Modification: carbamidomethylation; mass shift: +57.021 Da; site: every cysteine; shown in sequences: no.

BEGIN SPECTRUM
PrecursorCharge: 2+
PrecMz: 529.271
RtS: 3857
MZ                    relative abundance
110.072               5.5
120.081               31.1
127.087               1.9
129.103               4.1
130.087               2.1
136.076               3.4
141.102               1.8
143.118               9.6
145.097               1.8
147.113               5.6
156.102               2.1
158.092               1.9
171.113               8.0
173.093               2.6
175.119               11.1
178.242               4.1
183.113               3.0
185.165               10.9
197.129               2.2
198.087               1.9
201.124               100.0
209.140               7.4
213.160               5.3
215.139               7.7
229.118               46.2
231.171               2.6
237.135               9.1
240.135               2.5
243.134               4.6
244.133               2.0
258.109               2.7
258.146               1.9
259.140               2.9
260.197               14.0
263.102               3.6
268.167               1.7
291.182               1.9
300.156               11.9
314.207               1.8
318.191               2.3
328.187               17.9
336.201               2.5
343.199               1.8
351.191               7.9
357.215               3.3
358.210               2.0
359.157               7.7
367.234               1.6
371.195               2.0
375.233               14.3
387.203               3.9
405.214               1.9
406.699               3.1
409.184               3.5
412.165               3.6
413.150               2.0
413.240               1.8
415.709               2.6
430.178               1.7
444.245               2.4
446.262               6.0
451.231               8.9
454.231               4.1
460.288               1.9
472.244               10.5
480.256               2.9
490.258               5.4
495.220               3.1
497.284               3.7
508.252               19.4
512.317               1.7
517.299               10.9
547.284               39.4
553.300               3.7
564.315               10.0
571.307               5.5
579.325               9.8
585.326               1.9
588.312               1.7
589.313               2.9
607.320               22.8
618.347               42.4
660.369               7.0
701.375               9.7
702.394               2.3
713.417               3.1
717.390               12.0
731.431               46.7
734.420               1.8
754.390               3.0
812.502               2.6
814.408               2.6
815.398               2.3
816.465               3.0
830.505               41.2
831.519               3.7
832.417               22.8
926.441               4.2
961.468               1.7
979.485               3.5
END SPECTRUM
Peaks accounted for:
- b2+ +HV, 237.135
- b3+ +V, 336.201
- b4+ +D, 451.231
- b5+ +G, 508.252
- b6+ +V, 607.320
- b7+ +F, 754.390
- b9+ +DG, 926.441
- y2-H2O+, 171.113
- b3-H2O+, 318.191
- b6-H2O+, 589.313
- a2+, 209.140
- a5+, 480.256
- a6+, 579.325
- imm. H, 110.072
- imm. F, 120.081
Top hit: HVVDGVFDGI (likely)

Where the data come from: The sample under study is from Moorella thermoacetica ATCC 39073. Sample conditions: strain: ATCC 39073. Protease used: trypsin. For these measurements the instrument was Orbitrap Fusion Lumos and fragmentation was done by HCD.